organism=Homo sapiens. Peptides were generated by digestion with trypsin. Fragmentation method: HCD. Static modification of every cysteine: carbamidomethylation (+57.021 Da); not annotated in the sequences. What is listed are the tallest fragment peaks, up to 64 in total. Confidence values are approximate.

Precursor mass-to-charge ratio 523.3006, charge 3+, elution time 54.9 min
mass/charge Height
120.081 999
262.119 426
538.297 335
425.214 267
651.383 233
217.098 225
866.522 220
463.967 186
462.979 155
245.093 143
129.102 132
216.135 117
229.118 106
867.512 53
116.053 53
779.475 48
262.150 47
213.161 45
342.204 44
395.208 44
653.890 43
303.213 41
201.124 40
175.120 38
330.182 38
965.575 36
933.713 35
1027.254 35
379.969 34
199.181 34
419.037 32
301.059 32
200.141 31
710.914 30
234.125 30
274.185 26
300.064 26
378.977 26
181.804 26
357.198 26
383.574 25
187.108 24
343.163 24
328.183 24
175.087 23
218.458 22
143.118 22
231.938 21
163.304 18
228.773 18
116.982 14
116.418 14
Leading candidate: FNIDLVSKLLYSR
ID confidence: very high, 99%
PTMs: none | Elemental formula: C73H118N18O20 | Cleavages seen: 10 of 12 | Source protein: Rab proteins geranylgeranyltransferase component A 1 (CHM, P24386) | Residues: 227-239 | Measured neutral mass: 1566.880 Da
Interpreted peaks: 120.081 -> imm F | 175.120 -> y1 | 187.108 -> internal VS | 201.124 -> internal ID-CO | 213.161 -> internal LV | 216.135 -> internal SK | 229.118 -> internal ID | 234.125 -> a2 | 245.093 -> b2-NH3 | 262.119 -> b2 | 262.150 -> y2 | 342.204 -> internal IDL | 343.163 -> internal NID | 357.198 -> b3-H2O | 425.214 -> y3 | 538.297 -> y4 | 651.383 -> y5 | 653.890 -> y11^2 | 710.914 -> y12^2 | 779.475 -> y6 | 866.522 -> y7 | 965.575 -> y8